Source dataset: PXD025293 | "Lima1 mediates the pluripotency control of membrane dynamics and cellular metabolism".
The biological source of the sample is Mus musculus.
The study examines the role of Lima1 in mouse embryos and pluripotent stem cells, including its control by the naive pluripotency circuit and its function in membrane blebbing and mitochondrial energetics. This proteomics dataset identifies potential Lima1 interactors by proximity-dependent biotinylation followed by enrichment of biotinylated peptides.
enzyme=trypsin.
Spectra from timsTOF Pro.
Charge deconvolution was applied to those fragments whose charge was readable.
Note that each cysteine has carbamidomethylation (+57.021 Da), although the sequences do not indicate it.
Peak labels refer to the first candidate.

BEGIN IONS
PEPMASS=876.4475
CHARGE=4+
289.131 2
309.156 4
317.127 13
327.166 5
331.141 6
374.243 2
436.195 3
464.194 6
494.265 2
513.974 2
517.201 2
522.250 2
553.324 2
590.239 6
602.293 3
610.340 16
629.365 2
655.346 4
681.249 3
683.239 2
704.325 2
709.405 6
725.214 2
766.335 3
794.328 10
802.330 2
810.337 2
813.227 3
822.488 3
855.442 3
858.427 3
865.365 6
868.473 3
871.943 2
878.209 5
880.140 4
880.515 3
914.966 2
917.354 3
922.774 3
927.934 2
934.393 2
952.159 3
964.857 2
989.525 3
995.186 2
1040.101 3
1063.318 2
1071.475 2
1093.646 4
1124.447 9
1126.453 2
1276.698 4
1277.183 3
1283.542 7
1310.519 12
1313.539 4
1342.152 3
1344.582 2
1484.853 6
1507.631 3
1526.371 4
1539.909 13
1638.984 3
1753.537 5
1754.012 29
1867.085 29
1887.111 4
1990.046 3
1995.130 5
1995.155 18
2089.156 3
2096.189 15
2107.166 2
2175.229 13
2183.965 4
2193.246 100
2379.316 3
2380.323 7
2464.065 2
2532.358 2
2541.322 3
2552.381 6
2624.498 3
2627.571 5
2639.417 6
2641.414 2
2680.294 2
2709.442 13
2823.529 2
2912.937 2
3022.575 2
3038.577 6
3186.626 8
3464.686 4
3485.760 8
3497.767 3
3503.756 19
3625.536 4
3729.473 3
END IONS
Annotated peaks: y20 (2193.246) | y16 (1754.012) | y17 (1867.085) | y18 (1995.155) | y5 (610.340) | y19 (2096.189) | y14 (1539.909) | y25 (2709.442) | y20-H2O (2175.229) | b3 (317.127) | b12 (1310.519) | b7 (794.328) | b11 (1124.447) | y29 (3186.626) | y21 iso1 (2380.323) | b8 (865.365) | y6 (709.405) | internal GCI (331.141) | b4 (464.194) | internal PTQ (327.166) | y10 (1093.646) | internal PTQ-H2O (309.156) | y24+++ (880.140) | y15 (1638.984) | y7 (822.488) | a7 (766.335) | b6 (681.249) | y21 (2379.316) | a3 (289.131) | precursor-H2O++++ (871.943) | y4 (553.324) | y14+++ (513.974) | b9-H2O (934.393) | y28-NH3 (3022.575)
Call: CGVFGCIASGDWPTQLDVPHVITLGLVGLQHR (99%)
Elemental formula: C156H244N44O44S2
Theoretical neutral mass: 3501.7649 Da
Error: -1.2 ppm
Intensity explained: 62%
Bonds covered: 18 of 31
Taxon: Mus musculus
Order not fixed by the main ion series: C1-V3, G5-C6, S9-D11, P19-I22, T23-G25, L29-R32